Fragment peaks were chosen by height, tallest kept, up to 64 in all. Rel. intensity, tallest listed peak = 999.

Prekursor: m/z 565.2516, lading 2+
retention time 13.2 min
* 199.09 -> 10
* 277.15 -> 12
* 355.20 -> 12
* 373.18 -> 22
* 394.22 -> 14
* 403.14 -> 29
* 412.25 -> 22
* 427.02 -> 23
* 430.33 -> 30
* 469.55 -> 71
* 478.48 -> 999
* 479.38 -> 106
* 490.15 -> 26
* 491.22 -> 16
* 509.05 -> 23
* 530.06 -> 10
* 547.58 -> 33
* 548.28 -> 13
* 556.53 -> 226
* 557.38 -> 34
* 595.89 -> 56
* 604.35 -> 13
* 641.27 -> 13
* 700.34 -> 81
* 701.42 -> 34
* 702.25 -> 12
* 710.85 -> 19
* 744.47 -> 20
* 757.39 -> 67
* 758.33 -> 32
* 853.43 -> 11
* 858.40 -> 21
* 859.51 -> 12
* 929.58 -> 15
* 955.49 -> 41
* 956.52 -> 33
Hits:
1) SSPTGPLSSC[Carbamidomethyl]H | 0.99
Modifications: carbamidomethylation on C10; Chemical formula: C45H72N14O18S; Monoisotopic mass: 1128.4870 Da; Matched intensity: 75%; Cleavages seen: 6 of 10; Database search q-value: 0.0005; From protein: IgGFc-binding protein (FCGBP, Q9Y6R7); Organism: Homo sapiens; Measured neutral mass: 1128.489 Da; Cleavage: one end was not made by the enzyme; Residues the ladder does not order: P6-L7, S9-H11
Assigned peaks: b4-H2O at 355.20 | b4 at 373.18 | y3 at 403.14 | b5-H2O at 412.25 | b5 at 430.33 | y9 2+ at 478.48 | y4 at 490.15 | precursor-H2O 2+ at 556.53 | y6 at 700.34 | y6 M+1 at 701.42 | y7 at 757.39 | y7 M+1 at 758.33 | y8 at 858.40 | y8 M+1 at 859.51 | y9 at 955.49

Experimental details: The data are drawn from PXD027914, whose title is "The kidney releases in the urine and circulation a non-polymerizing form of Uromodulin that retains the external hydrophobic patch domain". The sample under study is from Homo sapiens. Sample conditions: method: Orbitrap Fusion Lumos, chymotrypsin digest, CID. Protease: chymotrypsin. Which fragmentation method? CID. Fragment masses are of low resolution, good to about 0.5 m/z.